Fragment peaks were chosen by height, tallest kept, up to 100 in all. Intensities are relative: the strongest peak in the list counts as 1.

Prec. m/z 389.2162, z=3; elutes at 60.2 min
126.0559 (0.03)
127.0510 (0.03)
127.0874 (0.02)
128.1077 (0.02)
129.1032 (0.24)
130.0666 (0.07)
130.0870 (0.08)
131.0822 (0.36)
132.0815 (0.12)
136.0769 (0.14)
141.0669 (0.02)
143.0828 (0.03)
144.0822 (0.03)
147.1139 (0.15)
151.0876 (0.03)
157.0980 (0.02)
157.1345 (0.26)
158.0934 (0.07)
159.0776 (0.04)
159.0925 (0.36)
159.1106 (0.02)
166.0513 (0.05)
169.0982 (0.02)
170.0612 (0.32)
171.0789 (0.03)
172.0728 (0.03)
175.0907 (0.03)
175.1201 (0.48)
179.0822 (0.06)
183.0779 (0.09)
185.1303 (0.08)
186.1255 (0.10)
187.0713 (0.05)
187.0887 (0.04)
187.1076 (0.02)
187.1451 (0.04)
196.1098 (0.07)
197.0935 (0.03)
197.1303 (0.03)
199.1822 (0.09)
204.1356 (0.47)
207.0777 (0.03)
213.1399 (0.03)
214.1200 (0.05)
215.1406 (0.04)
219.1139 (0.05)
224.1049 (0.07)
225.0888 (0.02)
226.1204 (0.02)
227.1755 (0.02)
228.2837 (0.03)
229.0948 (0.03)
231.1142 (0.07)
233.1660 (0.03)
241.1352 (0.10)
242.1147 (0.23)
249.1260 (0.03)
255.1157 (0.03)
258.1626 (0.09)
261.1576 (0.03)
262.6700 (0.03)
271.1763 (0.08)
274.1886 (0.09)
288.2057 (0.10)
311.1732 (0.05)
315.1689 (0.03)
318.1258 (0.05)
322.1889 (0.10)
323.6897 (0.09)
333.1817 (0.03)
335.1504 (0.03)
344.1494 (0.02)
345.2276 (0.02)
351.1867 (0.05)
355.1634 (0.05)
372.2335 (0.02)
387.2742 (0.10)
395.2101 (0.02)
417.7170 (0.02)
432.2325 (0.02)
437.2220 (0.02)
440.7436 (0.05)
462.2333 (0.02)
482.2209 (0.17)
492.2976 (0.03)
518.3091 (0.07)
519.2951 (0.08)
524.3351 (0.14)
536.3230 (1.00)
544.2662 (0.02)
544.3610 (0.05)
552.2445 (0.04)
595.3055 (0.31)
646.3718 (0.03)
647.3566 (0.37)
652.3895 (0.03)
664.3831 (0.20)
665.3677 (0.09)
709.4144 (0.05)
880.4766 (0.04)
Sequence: WVGNGQHIVR, probability 99%
Modifications: none | Calculated mass: 1164.6152 Da | Bonds covered: 7 of 9 | Order not shown by the fragments: W1-V2, G3-N4
Matched peaks:
| m/z | ion |
|---|---|
| 175.1201 | y1 |
| 274.1886 | y2 |
| 387.2742 | y3 |
| 524.3351 | y4 |
| 262.6700 | y4^2 |
| 652.3895 | y5 |
| 709.4144 | y6 |
| 880.4766 | y8 |
| 440.7436 | y8^2 |
| 158.0934 | y1-NH3 |
| 432.2325 | y8-NH3^2 |
| 258.1626 | a2 |
| 159.0925 | immonium W |

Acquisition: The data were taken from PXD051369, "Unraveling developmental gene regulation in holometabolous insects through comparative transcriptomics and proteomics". In terms of species, the sample is from Bombyx mori. Protease used: trypsin. The mass spectrometer used was Orbitrap Exploris 480, with HCD as the fragmentation method.